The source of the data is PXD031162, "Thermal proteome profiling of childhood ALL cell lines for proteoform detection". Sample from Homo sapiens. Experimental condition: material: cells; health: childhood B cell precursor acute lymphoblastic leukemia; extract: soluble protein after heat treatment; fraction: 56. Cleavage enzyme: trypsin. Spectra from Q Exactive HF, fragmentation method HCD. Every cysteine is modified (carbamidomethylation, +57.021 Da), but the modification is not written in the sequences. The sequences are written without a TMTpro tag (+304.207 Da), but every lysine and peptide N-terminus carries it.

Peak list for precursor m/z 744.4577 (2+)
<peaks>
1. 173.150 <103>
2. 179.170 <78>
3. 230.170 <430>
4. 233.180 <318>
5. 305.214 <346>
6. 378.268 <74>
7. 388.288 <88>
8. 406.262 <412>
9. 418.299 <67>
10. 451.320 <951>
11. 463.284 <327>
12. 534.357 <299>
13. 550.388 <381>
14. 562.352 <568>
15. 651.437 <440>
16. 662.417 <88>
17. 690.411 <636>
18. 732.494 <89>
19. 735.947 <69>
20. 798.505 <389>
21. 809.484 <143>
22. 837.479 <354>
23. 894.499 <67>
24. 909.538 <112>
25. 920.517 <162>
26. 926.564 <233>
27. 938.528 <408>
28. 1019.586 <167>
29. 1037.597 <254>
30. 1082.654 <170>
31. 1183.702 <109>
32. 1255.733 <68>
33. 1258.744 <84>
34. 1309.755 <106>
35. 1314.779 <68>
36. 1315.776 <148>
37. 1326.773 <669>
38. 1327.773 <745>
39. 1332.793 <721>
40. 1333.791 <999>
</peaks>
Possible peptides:
1. TGVQFTVK | very high
Mods: only the fixed ones
Elemental formula: C56[13C]14H116N12[15N]4O18
Explained intensity: 58%
Bond coverage: 7 of 7
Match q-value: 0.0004
From protein: Signal transducer and activator of transcription 1-alpha/beta (STAT1, P42224)
Location: 337-344
Organism: Homo sapiens
Order not shown by the fragments: none
Fragment assignments: [(451.32, "y1+"), (690.41, "b4+"), (562.35, "b3+"), (651.44, "y3+"), (406.26, "b1+"), (938.53, "b6+"), (798.51, "y4+"), (550.39, "y2+"), (837.48, "b5+"), (305.21, "tag ion"), (463.28, "b2+"), (534.36, "a3+"), (1037.60, "b7+"), (926.56, "y5+"), (1082.65, "y7+"), (1019.59, "b7-H2O+"), (920.52, "b6-H2O+"), (809.48, "a5+"), (909.54, "y5-NH3+"), (662.42, "a4+"), (378.27, "a1+"), (735.95, "prec-NH3++")]